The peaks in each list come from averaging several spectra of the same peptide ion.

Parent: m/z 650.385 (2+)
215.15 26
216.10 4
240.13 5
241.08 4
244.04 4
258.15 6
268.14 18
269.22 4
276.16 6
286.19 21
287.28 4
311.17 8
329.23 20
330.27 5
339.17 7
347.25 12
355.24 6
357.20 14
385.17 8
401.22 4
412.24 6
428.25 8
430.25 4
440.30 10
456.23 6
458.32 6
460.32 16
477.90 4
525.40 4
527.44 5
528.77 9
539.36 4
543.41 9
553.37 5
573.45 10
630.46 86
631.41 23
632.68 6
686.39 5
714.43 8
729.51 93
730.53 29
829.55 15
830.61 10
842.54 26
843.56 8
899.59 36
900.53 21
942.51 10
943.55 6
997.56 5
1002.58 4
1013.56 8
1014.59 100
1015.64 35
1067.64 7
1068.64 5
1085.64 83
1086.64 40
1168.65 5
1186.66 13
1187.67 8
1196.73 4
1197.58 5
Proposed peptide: LTAN[+0.9840]GIVGLLATR
Chance of being right: 99%
Modifications: deamidation on N4; Elemental formula: C57H102N16O18; Matched intensity: 79%; Cleavages seen: 11 of 12; Organism: Escherichia coli
Annotated peaks: 215.15 (b2); 268.14 (b3-H2O); 276.16 (y2); 286.19 (b3); 329.23 (y3-H2O); 347.25 (y3); 401.22 (b4); 430.25 (a5); 440.30 (b5-H2O); 458.32 (b5); 460.32 (y4); 543.41 (y11^2 or a6); 553.37 (b6-H2O); 573.45 (y5); 630.46 (y6); 631.41 (y6 M+1); 729.51 (y7); 730.53 (y7 M+1); 842.54 (y8); 843.56 (y8 M+1); 899.59 (y9); 900.53 (y9 M+1); 997.56 (y10-NH3); 1014.59 (y10); 1015.64 (y10 M+1); 1067.64 (y11-H2O); 1085.64 (y11); 1086.64 (y11 M+1); 1168.65 (y12-H2O); 1186.66 (y12); 1187.67 (y12 M+1)

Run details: Sample organism: Escherichia coli. Precursors were fragmented using HCD. Fragments were measured at unit resolution, so match them within 0.5 m/z.